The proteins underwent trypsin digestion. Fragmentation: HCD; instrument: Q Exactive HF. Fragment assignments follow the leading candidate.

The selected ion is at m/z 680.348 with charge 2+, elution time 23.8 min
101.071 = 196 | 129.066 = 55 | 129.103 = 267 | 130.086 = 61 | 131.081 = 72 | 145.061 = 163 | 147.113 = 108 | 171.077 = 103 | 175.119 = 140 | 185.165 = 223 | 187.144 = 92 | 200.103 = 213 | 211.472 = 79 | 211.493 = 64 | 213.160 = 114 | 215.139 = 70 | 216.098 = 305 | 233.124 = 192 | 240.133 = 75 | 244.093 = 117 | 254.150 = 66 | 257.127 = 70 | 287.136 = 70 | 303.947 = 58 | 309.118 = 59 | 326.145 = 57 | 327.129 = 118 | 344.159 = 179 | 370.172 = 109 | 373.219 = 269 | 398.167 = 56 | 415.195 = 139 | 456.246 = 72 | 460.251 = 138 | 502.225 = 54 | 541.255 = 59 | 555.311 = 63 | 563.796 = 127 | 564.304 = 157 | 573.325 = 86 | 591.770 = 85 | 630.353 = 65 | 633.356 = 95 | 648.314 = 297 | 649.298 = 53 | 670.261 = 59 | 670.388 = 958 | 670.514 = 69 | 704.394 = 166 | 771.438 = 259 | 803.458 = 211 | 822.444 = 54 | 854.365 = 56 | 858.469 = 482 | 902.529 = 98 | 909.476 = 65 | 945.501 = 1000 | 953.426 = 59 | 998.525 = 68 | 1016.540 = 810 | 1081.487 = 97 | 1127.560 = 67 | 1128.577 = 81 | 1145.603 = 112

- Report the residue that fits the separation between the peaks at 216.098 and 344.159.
  They sit 128.061 apart, and that matches glutamine (Q) (residue mass 128.059).

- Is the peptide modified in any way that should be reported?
  No.

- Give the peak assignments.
  175.119  y1 +R
373.219  y3 +PT
460.251  y4 +S
670.388  y6 +PL
771.438  y7 +T
858.469  y8 +S
945.501  y9 +S
1016.540  y10 +A
145.061  b2 +SG
216.098  b3 +A
344.159  b4 +Q
415.195  b5 +A
502.225  b6 +S
998.525  y10-H2O
1127.560  y11-NH3
563.796  y11-H2O^2+
326.145  b4-H2O
327.129  b4-NH3
398.167  b5-NH3
129.066  int GA
200.103  int AQ
257.127  int GAQ
287.136  int QAS
101.071  Imm-Q

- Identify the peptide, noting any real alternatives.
  1. SGAQASSTPLSPTR (prob. 99%)
Further peaks fit a co-eluting peptide: VLQDVVATQKEK (2+, m/z 679.39): y1 147.113, b2 213.160, b4 456.246, b5 555.311, y5 633.356, y6 704.394, y7 803.458, y8 902.529